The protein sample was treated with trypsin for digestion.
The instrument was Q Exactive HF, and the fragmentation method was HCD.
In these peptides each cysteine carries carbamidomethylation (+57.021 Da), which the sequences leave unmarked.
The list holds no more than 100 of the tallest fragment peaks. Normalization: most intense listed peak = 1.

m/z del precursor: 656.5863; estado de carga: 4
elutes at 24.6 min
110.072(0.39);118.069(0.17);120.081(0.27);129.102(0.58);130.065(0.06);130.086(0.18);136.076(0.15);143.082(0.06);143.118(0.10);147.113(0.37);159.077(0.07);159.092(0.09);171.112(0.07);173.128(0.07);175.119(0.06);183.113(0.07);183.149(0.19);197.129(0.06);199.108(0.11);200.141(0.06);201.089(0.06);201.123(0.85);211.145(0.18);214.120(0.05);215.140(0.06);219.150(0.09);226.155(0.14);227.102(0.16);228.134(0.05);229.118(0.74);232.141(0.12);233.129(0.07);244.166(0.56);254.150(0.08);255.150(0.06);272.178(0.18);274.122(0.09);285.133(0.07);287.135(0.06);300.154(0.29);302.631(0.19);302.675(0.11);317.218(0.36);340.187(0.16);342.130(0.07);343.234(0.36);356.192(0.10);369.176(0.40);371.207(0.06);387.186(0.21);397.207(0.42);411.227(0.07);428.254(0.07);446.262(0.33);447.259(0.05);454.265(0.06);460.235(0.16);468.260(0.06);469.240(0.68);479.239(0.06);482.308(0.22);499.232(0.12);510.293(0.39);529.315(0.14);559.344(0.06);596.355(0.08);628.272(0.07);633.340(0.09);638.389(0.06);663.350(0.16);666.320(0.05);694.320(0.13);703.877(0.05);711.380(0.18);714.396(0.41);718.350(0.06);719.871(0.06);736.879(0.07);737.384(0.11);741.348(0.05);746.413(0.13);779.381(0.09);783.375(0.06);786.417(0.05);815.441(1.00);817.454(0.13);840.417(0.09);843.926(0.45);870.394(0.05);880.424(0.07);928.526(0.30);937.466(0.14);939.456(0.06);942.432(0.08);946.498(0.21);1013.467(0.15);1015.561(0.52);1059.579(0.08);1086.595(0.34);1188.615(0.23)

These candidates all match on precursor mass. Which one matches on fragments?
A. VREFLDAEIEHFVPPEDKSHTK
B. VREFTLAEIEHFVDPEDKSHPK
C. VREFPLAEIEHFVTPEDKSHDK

Answer B: VREFTLAEIEHFVDPEDKSHPK. The matched b and y ions number 1 for A, 22 for B and 1 for C.

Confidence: 0.99
Peak assignments: 110.07 immonium H, 120.08 b2-NH3(2+), 129.10 y1-H2O, 130.09 y1-NH3, 147.11 y1, 226.16 y2-H2O, 244.17 y2, 342.13 internal DPE, 356.19 y6(2+), 460.24 y8-H2O(2+), 468.26 y4, 469.24 y8(2+), 479.24 y12(3+), 499.23 internal HFVD, 596.36 y5, 633.34 b5, 663.35 b11(2+), 694.32 internal PEDKSH, 711.38 y6, 718.35 y12(2+), 736.88 b12(2+), 737.38 b12(2+) isotope, 746.41 b6, 786.42 b13(2+), 817.45 b7, 840.42 y7, 843.93 b14(2+), 937.47 y8, 939.46 y16(2+), 946.50 b8, 1059.58 b9, 1188.62 b10